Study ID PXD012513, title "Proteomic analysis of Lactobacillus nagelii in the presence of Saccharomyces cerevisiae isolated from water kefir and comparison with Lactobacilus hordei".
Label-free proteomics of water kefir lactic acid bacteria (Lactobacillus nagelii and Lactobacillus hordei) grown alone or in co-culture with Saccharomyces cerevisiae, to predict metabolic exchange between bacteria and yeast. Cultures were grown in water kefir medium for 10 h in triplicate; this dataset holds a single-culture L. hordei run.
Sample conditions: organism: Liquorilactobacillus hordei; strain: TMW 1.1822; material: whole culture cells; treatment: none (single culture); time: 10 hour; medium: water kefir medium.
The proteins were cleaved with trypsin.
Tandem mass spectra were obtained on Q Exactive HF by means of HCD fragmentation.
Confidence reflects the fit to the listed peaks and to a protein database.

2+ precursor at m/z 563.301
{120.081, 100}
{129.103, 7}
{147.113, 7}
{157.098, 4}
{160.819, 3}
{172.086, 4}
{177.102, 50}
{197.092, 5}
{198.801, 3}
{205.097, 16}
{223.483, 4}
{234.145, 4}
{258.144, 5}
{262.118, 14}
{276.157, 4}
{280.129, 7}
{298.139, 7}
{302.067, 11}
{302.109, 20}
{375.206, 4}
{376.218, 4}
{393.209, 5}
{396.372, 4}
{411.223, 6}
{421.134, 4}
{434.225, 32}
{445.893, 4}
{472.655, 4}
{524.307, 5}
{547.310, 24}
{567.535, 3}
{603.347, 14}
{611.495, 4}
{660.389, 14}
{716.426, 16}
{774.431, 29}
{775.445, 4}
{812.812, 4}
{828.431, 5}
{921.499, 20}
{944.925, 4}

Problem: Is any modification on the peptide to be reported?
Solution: Modifications to report: none.

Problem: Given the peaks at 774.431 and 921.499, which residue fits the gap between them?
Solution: For a gap of 147.068, the match is phenylalanine (F), with residue mass 147.068.

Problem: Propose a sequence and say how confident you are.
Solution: GFFNLLSAEK, probability 0.99

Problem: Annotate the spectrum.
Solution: y1 at 147.11 | y2 at 276.16 | y4 at 434.23 | y5 at 547.31 | y6 at 660.39 | y7 at 774.43 | y8 at 921.50 | b2 at 205.10 | y1-H2O at 129.10 | y2-H2O at 258.14 | a2 at 177.10 | int. FN at 262.12 | imm. F at 120.08

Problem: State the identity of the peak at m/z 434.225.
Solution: At m/z 434.225 the ion is y4, which denotes the last 4 residues (SAEK), charge 1+.

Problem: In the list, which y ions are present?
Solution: y1, y2, y4, y5, y6, y7 and y8.

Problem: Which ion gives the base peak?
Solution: Ion: imm. F. m/z: 120.081. Corresponds to the immonium ion of phenylalanine.